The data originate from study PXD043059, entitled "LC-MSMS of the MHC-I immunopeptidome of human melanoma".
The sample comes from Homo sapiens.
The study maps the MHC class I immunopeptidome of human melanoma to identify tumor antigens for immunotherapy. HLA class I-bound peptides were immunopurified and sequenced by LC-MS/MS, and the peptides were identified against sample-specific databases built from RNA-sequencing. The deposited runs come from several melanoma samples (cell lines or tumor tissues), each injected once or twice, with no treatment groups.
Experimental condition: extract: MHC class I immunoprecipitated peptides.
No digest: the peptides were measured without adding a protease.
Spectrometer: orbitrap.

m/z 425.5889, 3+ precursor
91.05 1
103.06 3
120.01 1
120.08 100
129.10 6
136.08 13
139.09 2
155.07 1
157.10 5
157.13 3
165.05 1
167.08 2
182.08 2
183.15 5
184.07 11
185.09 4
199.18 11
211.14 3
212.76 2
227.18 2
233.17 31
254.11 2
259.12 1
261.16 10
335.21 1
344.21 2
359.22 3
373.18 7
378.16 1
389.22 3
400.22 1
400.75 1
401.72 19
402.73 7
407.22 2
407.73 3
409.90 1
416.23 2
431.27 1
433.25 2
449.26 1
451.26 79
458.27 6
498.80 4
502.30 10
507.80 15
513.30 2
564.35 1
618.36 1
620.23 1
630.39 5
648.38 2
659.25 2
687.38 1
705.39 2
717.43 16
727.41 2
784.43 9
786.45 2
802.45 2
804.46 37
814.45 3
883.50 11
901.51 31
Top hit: FLLPSSKIRDV
Confidence in the match: 0.99
Other candidates: n/a
Formula: C59H99N15O16
Calculated mass: 1273.7394 Da
Bond coverage: 8 of 10
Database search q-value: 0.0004
Species: Homo sapiens
Stretches of unproven order: R9-V11
Matched peaks:
91.05 1 unassigned
103.06 3 unassigned
120.01 1 unassigned
120.08 100 F immonium
129.10 6 unassigned
136.08 13 unassigned
139.09 2 unassigned
155.07 1 unassigned
157.10 5 int. PS-28
157.13 3 unassigned
165.05 1 unassigned
167.08 2 int. PS-18
182.08 2 unassigned
183.15 5 int. LP-28
184.07 11 unassigned
185.09 4 int. PS
199.18 11 int. LL-28
211.14 3 int. LP
212.76 2 unassigned
227.18 2 int. LL
233.17 31 a2
254.11 2 unassigned
259.12 1 unassigned
261.16 10 b2
335.21 1 unassigned
344.21 2 unassigned
359.22 3 y6^2+
373.18 7 unassigned
378.16 1 unassigned
389.22 3 y3
400.22 1 int. PSSK
400.75 1 unassigned
401.72 19 unassigned
402.73 7 y7^2+
407.22 2 unassigned
407.73 3 unassigned
409.90 1 unassigned
416.23 2 unassigned
431.27 1 unassigned
433.25 2 unassigned
449.26 1 unassigned
451.26 79 y8^2+
458.27 6 unassigned
498.80 4 y9-18^2+
502.30 10 y4
507.80 15 y9^2+
513.30 2 int. PSSKI
564.35 1 y10^2+
618.36 1 unassigned
620.23 1 unassigned
630.39 5 y5
648.38 2 unassigned
659.25 2 unassigned
687.38 1 unassigned
705.39 2 unassigned
717.43 16 y6
727.41 2 unassigned
784.43 9 unassigned
786.45 2 y7-18
802.45 2 unassigned
804.46 37 y7
814.45 3 unassigned
883.50 11 y8-18
901.51 31 y8